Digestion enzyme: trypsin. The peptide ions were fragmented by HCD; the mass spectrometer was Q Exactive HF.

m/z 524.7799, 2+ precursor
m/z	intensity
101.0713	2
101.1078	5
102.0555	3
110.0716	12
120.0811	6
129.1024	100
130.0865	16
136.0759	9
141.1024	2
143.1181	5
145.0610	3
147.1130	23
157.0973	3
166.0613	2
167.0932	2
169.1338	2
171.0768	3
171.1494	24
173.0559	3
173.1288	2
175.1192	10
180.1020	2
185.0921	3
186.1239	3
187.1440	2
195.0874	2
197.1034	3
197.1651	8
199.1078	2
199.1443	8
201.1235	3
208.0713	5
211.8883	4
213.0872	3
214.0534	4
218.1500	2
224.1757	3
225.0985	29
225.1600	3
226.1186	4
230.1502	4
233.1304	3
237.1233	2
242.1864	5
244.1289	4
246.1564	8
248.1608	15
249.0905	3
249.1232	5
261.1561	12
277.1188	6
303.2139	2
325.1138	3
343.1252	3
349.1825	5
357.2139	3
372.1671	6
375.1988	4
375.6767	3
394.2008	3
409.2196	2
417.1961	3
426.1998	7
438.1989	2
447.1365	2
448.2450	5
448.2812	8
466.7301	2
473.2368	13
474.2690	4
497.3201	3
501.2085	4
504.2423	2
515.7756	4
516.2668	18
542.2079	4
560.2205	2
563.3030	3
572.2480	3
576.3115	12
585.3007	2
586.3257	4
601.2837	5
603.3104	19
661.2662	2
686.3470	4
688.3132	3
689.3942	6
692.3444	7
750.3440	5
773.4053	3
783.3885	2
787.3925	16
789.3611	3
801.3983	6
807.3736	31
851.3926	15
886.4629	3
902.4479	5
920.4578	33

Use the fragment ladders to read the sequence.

Precursor: m/z 524.7799; charge: 2+; neutral mass: 1047.545 Da.

With water plus a proton (19.018) as the starting point, the y ladder from the C-terminus reads:
y1 147.1130: +128.0952 = K
y2 248.1608: +101.0478 = T
y4 448.2812: +200.1204 = a gap that fits L/I + S, or T + V (order open)
y5 563.3030: +115.0218 = D
y6 692.3444: +129.0414 = E
y7 807.3736: +115.0292 = D
y8 920.4578: +113.0842 = L/I
Interval from the last y ion to the full peptide (MH+): 128.09 = K

With a proton (1.007) as the starting point, the b ladder from the N-terminus reads:
b2 242.1864: +241.1791 = a gap that fits K + L/I (order open)
b3 357.2139: +115.0275 = D
b5 601.2837: +244.0698 = a gap that fits D + E, or M(+15.99) + P (order open)
b6 688.3132: +87.0295 = S
b7 801.3983: +113.0851 = L/I
b8 902.4479: +101.0496 = T
Spacing between the final b ion and MH+ minus water: 128.09 = K

The spectrum is assigned to KLDEDSLTK, calculated mass 1047.545 Da. The steps do not tell L from I, so the letters chosen there are not shown by the ladders.

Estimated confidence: 0.99
Fragment annotation:
a1 101.1078
Imm-E 102.0555
y1-18 129.1024
y1-17 130.0865
y1 147.1130
b2-18 224.1757
b2-17 225.1600
y2-18 230.1502
b2 242.1864
y2 248.1608
b3 357.2139
int(DSLT) 417.1961
int(DEDS) 447.1365
y4 448.2812
precursor-18(2+) 515.7756
precursor-17(2+) 516.2668
y5 563.3030
b5 601.2837
b6 688.3132
y6 692.3444
a7 773.4053
b7-18 783.3885
y7-18 789.3611
b7 801.3983
y7 807.3736
b8 902.4479
y8 920.4578
Likely co-fragmented peptide: VVTM(ox)EVEAR, 2+, precursor 525.27. Ions: y1 175.1192, b2 199.1443, y2 246.1564, y3 375.1988, y4 474.2690, y5 603.3104, y6 750.3440, y7 851.3926